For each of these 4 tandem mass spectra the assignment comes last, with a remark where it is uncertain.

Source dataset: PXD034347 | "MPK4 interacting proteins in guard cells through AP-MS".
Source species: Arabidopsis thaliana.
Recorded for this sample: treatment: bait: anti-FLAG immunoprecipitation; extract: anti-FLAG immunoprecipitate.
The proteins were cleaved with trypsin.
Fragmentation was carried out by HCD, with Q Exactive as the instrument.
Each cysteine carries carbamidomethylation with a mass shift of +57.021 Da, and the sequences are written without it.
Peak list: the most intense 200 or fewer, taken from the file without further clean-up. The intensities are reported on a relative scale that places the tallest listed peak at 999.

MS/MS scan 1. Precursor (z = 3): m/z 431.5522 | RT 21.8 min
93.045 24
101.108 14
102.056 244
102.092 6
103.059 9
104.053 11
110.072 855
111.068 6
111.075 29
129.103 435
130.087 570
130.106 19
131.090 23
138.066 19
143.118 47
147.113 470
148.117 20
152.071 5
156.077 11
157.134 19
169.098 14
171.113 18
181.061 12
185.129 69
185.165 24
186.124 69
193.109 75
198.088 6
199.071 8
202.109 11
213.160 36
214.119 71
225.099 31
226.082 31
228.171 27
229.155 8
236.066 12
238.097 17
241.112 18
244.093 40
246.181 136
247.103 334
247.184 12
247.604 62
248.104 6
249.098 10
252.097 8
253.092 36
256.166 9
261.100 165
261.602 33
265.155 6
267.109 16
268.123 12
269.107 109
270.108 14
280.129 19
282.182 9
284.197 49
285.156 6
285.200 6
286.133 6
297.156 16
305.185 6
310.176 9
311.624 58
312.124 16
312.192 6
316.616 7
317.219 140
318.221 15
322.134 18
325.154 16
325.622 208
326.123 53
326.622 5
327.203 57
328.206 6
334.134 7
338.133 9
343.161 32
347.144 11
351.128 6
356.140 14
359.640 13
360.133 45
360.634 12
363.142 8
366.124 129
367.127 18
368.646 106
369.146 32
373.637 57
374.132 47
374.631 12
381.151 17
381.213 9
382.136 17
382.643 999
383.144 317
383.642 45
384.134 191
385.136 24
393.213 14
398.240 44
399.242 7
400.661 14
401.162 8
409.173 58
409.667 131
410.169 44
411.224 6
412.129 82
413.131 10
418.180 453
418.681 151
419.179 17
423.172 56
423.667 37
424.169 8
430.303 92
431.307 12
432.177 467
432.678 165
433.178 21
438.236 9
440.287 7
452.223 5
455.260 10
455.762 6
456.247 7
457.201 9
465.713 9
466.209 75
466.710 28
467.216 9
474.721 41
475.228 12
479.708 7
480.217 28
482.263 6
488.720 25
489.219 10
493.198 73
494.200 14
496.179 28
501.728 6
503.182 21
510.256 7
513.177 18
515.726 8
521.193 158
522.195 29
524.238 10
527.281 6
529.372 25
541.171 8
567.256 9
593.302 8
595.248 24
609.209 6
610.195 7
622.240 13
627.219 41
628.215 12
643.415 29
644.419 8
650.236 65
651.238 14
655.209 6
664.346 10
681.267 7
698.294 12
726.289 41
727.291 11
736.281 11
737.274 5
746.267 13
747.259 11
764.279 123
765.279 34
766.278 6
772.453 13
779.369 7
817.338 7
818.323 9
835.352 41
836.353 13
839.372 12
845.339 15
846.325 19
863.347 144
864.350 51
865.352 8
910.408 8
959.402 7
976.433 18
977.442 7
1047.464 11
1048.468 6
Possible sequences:
1. HMDHENVIAVK, probability 0.99
Modifications: none
Calculated monoisotopic mass: 1291.6343 Da
Intensity explained: 69%
Order not fixed by the main ion series: H1-M2
Peak labels:
101.108,imm. K
102.056,imm. E
103.059,imm. E isotope
104.053,imm. M
110.072,imm. H
111.075,imm. H isotope
129.103,y1-H2O
130.087,y1-NH3
130.106,y1-H2O isotope
131.090,y1-NH3 isotope
143.118,AV-CO internal
147.113,y1
148.117,y1 isotope
157.134,IA-CO internal
171.113,AV internal
185.129,IA internal
185.165,VI-CO internal
186.124,NV-CO internal
213.160,VI internal
214.119,NV internal
225.099,DH-CO internal
226.082,EN-H2O internal
228.171,y2-H2O
229.155,y2-NH3
241.112,a2
244.093,EN internal
246.181,y2
247.184,y2 isotope
249.098,HE-H2O internal
252.097,b4-H2O²⁺
253.092,DH internal
261.100,b4²⁺
261.602,b4²⁺ isotope
267.109,HE internal
269.107,b2
270.108,b2 isotope
284.197,VIA internal
285.200,VIA internal isotope
316.616,b5-H2O²⁺
317.219,y3
318.221,y3 isotope
325.622,b5²⁺
326.123,b5²⁺ isotope
326.622,b5²⁺ 2nd isotope
327.203,NVI internal
328.206,NVI internal isotope
343.161,ENV internal
356.140,a3
363.142,HEN-H2O internal
366.124,b3-H2O
367.127,b3-H2O isotope
373.637,b6-H2O²⁺
374.132,b6-NH3²⁺
374.631,b6-NH3²⁺ isotope
381.151,HEN internal
382.136,DHE internal
382.643,b6²⁺
383.144,b6²⁺ isotope
383.642,b6²⁺ 2nd isotope
384.134,b3
385.136,b3 isotope
398.240,NVIA internal
399.242,NVIA internal isotope
423.172,b7-H2O²⁺
423.667,b7-NH3²⁺
424.169,b7-NH3²⁺ isotope
455.260,y8²⁺
455.762,y8²⁺ isotope
456.247,ENVI internal
480.217,HENV internal
488.720,b8²⁺
489.219,b8²⁺ isotope
493.198,a4
494.200,a4 isotope
496.179,DHEN internal
503.182,b4-H2O
513.177,MDHE internal
515.726,b9-NH3²⁺
521.193,b4
522.195,b4 isotope
524.238,b9²⁺
529.372,y5
622.240,a5
643.415,y6
644.419,y6 isotope
650.236,b5
651.238,b5 isotope
736.281,a6
746.267,b6-H2O
747.259,b6-NH3
764.279,b6
765.279,b6 isotope
766.278,b6 2nd isotope
772.453,y7
835.352,a7
836.353,a7 isotope
845.339,b7-H2O
846.325,b7-NH3
863.347,b7
864.350,b7 isotope
865.352,b7 2nd isotope
959.402,b8-NH3
976.433,b8
977.442,b8 isotope
1047.464,b9
1048.468,b9 isotope

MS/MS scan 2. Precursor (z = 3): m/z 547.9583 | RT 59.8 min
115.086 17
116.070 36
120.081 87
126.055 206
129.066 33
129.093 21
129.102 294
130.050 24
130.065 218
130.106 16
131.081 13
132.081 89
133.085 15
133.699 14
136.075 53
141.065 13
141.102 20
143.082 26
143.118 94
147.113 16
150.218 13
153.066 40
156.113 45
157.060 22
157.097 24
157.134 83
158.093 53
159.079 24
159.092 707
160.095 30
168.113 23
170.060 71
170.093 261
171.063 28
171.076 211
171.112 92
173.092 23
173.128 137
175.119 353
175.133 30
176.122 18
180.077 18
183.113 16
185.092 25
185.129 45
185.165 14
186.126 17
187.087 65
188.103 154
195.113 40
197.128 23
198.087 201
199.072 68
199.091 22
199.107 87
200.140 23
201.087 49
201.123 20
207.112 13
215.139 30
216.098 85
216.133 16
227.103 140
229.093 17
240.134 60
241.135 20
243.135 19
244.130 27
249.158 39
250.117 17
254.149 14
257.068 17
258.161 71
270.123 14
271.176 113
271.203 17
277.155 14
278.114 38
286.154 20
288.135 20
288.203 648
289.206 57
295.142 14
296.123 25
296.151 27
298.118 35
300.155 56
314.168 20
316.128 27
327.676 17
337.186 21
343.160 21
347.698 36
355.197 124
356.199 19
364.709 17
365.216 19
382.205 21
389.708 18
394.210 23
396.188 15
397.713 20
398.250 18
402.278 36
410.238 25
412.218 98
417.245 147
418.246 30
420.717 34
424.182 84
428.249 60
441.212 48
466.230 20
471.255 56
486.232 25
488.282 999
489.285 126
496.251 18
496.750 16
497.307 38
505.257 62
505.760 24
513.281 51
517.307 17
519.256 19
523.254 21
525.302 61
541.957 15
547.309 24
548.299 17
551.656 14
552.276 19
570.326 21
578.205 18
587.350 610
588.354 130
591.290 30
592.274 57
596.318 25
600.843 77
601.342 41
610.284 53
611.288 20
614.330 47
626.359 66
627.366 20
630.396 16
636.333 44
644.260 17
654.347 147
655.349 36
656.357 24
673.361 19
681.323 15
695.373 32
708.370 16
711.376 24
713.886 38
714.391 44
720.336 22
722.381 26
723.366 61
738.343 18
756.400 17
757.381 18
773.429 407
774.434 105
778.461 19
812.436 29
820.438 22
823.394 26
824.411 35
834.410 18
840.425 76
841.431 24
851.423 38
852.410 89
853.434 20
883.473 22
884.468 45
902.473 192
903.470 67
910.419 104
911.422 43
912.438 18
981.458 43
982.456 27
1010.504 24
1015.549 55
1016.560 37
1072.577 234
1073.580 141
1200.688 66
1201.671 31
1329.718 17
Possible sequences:
1. QSPEKGLEWVAEIR, probability 0.99
Modifications: none
Calculated monoisotopic mass: 1640.8522 Da
Intensity explained: 63%
Order not fixed by the main ion series: Q1-S2
Peak labels:
143.118,GL-CO internal
157.097,SP-CO internal
158.093,y1-NH3
159.092,imm. W
160.095,imm. W isotope
171.112,GL internal
173.092,AE-CO internal
175.119,y1
176.122,y1 isotope
185.092,SP internal
188.103,a2
198.087,b2-H2O
199.072,b2-NH3
199.091,b2-H2O isotope
199.107,PE-CO internal
201.087,AE internal
215.139,LE-CO internal
216.098,b2
227.103,PE internal
243.135,LE internal
258.161,WV-CO internal
271.176,y2-NH3
286.154,WV internal
288.135,EW-CO internal
288.203,y2
289.206,y2 isotope
295.142,b3-H2O
296.123,b3-NH3
298.118,EW-H2O internal
300.155,GLE internal
314.168,AEI internal
316.128,EW internal
337.186,PEK-H2O internal
355.197,PEK internal
356.199,PEK internal isotope
412.218,PEKG internal
417.245,y3
418.246,y3 isotope
424.182,b4-H2O
428.249,EKGL internal
471.255,y4-NH3
486.232,GLEW internal
488.282,y4
489.285,y4 isotope
519.256,b9-H2O²⁺
525.302,PEKGL internal
541.957,p-H2O³⁺
552.276,b5-H2O
570.326,y5-NH3
587.350,y5
588.354,y5 isotope
600.843,y10²⁺
601.342,y10²⁺ isotope
610.284,b6-NH3
611.288,b6-NH3 isotope
654.347,PEKGLE internal
655.349,PEKGLE internal isotope
656.357,PEKGLE internal 2nd isotope
713.886,y12²⁺
714.391,y12²⁺ isotope
722.381,b7-H2O
723.366,b7-NH3
756.400,y6-NH3
773.429,y6
774.434,y6 isotope
851.423,b8-H2O
852.410,b8-NH3
884.468,y7-H2O
902.473,y7
903.470,y7 isotope
1015.549,y8
1016.560,y8 isotope
1072.577,y9
1073.580,y9 isotope
1329.718,y11

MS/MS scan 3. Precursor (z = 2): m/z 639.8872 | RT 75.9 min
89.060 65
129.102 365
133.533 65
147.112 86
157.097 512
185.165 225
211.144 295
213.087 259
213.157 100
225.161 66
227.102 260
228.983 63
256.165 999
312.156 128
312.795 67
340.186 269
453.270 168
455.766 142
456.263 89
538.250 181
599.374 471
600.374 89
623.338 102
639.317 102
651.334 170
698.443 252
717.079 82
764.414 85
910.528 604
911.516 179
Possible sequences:
1. GVVLPDVPEILK, probability 0.99
Modifications: none
Calculated monoisotopic mass: 1277.7595 Da
Intensity explained: 82%
Order not fixed by the main ion series: G1-V2, P5-D6, P8-L11
Peak labels:
129.102,a2
147.112,y1
157.097,b2
211.144,LP internal
213.087,PD internal
227.102,PE internal
256.165,b3
312.156,PDV internal
340.186,PEI internal
453.270,PEIL internal
455.766,y8²⁺
456.263,y8²⁺ isotope
538.250,PDVPE internal
599.374,y5
600.374,y5 isotope
651.334,PDVPEI internal
698.443,y6
910.528,y8

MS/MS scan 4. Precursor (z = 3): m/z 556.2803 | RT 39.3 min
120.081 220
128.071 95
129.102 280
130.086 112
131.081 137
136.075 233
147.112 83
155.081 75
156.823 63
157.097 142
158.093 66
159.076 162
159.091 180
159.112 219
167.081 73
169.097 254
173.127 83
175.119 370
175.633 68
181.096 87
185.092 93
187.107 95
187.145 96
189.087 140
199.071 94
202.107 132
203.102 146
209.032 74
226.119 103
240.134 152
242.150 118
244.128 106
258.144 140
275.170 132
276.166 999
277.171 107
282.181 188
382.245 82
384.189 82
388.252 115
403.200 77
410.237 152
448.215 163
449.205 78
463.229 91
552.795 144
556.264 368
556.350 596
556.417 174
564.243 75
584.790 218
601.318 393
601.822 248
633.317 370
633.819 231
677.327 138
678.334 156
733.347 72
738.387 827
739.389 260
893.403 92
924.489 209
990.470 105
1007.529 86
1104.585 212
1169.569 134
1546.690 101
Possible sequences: no confident match